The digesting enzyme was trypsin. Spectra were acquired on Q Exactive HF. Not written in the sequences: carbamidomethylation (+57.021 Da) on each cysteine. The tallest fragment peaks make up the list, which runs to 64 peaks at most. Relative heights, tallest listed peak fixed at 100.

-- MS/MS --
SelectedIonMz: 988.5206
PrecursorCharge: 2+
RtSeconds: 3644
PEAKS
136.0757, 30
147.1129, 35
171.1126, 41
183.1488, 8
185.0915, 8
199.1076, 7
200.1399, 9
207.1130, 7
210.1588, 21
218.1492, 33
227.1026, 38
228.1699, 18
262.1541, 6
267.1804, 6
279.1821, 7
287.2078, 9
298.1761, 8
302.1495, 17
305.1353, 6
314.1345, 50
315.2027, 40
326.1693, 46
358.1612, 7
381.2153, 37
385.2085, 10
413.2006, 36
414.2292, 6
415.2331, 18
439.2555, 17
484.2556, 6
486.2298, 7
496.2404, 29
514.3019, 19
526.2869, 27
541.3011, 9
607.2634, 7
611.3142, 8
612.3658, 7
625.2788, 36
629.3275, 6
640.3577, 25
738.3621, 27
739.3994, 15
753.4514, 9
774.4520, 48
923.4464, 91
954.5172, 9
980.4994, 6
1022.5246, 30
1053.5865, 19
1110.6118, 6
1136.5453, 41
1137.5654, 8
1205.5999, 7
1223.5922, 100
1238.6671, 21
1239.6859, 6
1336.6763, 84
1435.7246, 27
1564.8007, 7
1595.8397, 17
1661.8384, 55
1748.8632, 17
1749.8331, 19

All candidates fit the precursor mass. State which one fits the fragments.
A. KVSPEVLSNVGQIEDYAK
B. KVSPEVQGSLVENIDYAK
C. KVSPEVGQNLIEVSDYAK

The answer is A, KVSPEVLSNVGQIEDYAK.

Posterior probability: 99%
Ions assigned: {"147.1129": "y_1+", "218.1492": "y_2+", "381.2153": "y_3+", "496.2404": "y_4+", "625.2788": "y_5+", "738.3621": "y_6+", "923.4464": "y_8+", "1022.5246": "y_9+", "1136.5453": "y_10+", "1223.5922": "y_11+", "1336.6763": "y_12+", "1435.7246": "y_13+", "1564.8007": "y_14+", "1661.8384": "y_15+", "1748.8632": "y_16+", "228.1699": "b_2+", "315.2027": "b_3+", "541.3011": "b_5+", "640.3577": "b_6+", "753.4514": "b_7+", "954.5172": "b_9+", "1053.5865": "b_10+", "1110.6118": "b_11+", "1238.6671": "b_12+", "1595.8397": "b_15+", "200.1399": "y_2-H2O+", "607.2634": "y_5-H2O+", "1205.5999": "y_11-H2O+", "210.1588": "b_2-H2O+", "298.1761": "b_3-NH3+", "287.2078": "a_3+", "185.0915": "int(SP)", "199.1076": "int(PE-CO)", "227.1026": "int(PE)", "314.1345": "int(SPE)", "326.1693": "int(PEV)", "358.1612": "int(IED)", "413.2006": "int(VSPE)", "439.2555": "int(PEVL)", "526.2869": "int(PEVLS)", "136.0757": "imm Y"}